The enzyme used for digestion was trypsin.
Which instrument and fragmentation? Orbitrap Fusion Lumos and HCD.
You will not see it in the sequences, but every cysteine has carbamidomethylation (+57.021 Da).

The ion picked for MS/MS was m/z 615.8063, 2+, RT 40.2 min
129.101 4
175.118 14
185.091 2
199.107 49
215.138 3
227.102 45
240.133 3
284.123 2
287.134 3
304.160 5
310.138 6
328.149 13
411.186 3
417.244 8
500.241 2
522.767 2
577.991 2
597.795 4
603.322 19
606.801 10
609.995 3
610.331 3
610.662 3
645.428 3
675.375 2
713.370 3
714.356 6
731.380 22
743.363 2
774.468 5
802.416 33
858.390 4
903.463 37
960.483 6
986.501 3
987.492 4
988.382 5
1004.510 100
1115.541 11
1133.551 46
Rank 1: PETTAQWIER - high
Share of listed intensity explained: 88%
Bond coverage: 9 of 9
Stretches of unproven order: none
Ion assignments:
- y8, 1004.510
- a2, 199.107
- y9, 1133.551
- b2, 227.102
- y7, 903.463
- y6, 802.416
- y5, 731.380
- y4, 603.322
- y1, 175.118
- b3, 328.149
- y9-H2O, 1115.541
- precursor-H2O 2+, 606.801
- y3, 417.244
- b3-H2O, 310.138
- y5-NH3, 714.356
- y2, 304.160
- y8-NH3, 987.492
- y8-H2O, 986.501
- b4-H2O, 411.186
- y2-NH3, 287.134
- y5-H2O, 713.370